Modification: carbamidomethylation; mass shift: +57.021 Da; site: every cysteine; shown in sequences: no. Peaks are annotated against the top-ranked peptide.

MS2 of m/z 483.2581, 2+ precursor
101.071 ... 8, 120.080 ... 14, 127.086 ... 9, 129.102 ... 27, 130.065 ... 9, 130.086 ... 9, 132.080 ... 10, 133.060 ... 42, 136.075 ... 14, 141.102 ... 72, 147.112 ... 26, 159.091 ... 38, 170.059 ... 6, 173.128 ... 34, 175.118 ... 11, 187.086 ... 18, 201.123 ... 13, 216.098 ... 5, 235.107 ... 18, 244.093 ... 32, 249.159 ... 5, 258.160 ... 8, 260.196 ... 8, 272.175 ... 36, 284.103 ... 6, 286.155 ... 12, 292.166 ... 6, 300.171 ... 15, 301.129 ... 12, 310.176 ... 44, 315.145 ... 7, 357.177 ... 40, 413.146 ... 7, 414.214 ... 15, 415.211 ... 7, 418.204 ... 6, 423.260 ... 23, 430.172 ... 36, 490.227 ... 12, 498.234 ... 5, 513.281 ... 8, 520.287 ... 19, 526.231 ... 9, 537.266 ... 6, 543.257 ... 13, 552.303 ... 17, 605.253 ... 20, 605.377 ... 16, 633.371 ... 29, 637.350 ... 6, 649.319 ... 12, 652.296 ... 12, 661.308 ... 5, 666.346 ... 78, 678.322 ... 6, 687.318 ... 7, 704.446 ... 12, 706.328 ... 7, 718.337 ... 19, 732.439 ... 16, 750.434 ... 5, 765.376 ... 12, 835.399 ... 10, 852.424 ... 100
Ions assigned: y1 +K at 147.11, y2 +Y at 310.18, y3 +L at 423.26, y4 +E at 552.30, y5 +N at 666.35, y6 +W at 852.42, b2 +IW at 300.17, b3 +N at 414.21, b4 +E at 543.26, y1-18 at 129.10, y1-17 at 130.09, y2-18 at 292.17, y5-17 at 649.32, y6-17 at 835.40, y6-17(2+) at 418.20, b4-17 at 526.23, a2 at 272.18, internal-NEL at 357.18, internal-WNE at 430.17, Y immonium at 136.08, W immonium at 159.09
Matches:
* IWNELYK, near certain
Chemical formula: C47H68N10O12; Monoisotopic mass: 964.5018 Da; Precursor error: -0.2 ppm; Matched intensity: 49%; Source protein: Nucleolar GTP-binding protein 2 (NOG2, P53742); Organism: Saccharomyces cerevisiae; Neutral mass: 964.502 Da; Order not shown by the fragments: none
Likely co-fragmented peptide: RVTYLVLDEADR, 3+, precursor 483.93. Ions: y1 at 175.12, y4 at 490.23, b4 at 520.29, y5 at 605.25, b5 at 633.37, y6 at 718.34, b6 at 732.44

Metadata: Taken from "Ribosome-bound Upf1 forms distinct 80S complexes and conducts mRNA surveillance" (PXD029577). The sample analysed here came from Saccharomyces cerevisiae. Sample details: method: Orbitrap Fusion Lumos, C-terminal FLAG tag dataset. Protein cleavage by trypsin.